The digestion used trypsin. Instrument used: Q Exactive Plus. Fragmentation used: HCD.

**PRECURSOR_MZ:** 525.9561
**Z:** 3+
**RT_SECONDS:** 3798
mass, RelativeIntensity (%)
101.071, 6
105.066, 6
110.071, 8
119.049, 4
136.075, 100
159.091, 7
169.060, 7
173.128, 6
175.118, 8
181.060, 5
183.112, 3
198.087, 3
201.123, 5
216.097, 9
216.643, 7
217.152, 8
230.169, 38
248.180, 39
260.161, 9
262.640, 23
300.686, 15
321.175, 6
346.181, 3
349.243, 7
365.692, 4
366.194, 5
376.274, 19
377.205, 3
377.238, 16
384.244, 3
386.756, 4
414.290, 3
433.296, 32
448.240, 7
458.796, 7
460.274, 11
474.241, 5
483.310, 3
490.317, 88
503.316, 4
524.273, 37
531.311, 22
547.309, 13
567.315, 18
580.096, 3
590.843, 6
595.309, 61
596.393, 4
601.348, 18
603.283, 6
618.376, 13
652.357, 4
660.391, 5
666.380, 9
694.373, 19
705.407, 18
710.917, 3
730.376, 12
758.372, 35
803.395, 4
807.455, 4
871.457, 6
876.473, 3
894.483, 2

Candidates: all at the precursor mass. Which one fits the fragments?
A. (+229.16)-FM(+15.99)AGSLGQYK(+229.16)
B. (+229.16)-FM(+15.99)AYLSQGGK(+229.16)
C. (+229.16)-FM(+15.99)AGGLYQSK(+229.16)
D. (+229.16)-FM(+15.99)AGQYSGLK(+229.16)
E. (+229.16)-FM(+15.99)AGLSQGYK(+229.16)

B = (+229.16)-FM(+15.99)AYLSQGGK(+229.16). The matched b and y ions number 4 for A, 11 for B, 4 for C, 4 for D and 4 for E.

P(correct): 99%
Fragment matches: 376.274 y1 | 433.296 y2 | 217.152 y2^2+ | 490.317 y3 | 618.376 y4 | 705.407 y5 | 377.238 b1 | 524.273 b2 | 595.309 b3 | 758.372 b4 | 871.457 b5 | 601.348 y4-17 | 460.274 b2-64 | 531.311 b3-64 | 694.373 b4-64 | 807.455 b5-64 | 349.243 a1 | 567.315 a3 | 730.376 a4 | 173.128 int(LS-28) | 183.112 int(LS-18) | 198.087 int(SQ-18) | 201.123 int(LS) | 216.097 int(SQ) | 101.071 Imm-Q | 136.075 Imm-Y | 230.169 tag ion